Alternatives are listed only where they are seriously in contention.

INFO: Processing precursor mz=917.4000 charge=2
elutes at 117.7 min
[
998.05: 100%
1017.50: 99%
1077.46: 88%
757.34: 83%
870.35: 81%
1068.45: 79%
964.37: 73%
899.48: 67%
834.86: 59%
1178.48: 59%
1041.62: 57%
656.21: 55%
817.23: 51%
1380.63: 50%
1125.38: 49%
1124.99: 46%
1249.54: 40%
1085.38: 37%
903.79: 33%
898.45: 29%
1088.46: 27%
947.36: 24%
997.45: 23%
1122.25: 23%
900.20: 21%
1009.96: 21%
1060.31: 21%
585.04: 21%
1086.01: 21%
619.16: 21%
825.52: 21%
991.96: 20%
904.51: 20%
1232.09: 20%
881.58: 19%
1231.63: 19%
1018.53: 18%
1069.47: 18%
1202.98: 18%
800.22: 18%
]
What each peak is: y6 656.21, y7 757.34, y8 870.35, y9 1017.50, y10 1088.46, b8 817.23, b9 964.37, b10 1077.46, b11 1178.48, b12 1249.54, b13 1380.63, b8-NH3 800.22, b9-NH3 947.36, b12-H2O 1231.63, y9 13C 1018.53
Best match: AGWGENMAFLTAMSNSF [0.90]
PTMs: none
Formula: C81H116N20O25S2
Calculated mass: 1832.7862 Da
Precursor mass error: -0.4 ppm
Cleavages seen: 7 of 16
Measured neutral mass: 1832.785 Da
Order not shown by the fragments: A1-M7, S14-F17

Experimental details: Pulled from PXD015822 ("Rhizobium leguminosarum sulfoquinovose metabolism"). The sample under study is from Rhizobium cf. leguminosarum. Whole-cell lysates in SDS buffer, acetone precipitation, urea/thiourea resuspension, TCEP reduction, chloroacetamide alkylation, overnight trypsin digestion, C18 StageTip cleanup; label-free DDA on LTQ Orbitrap Elite. Sample conditions: material: whole cell lysate; treatment: sulfoquinovose. The proteins had been digested by trypsin. Spectra were acquired by CID fragmentation; the instrument was LTQ Orbitrap Elite. MS2 resolution: low (0.5 m/z tolerance).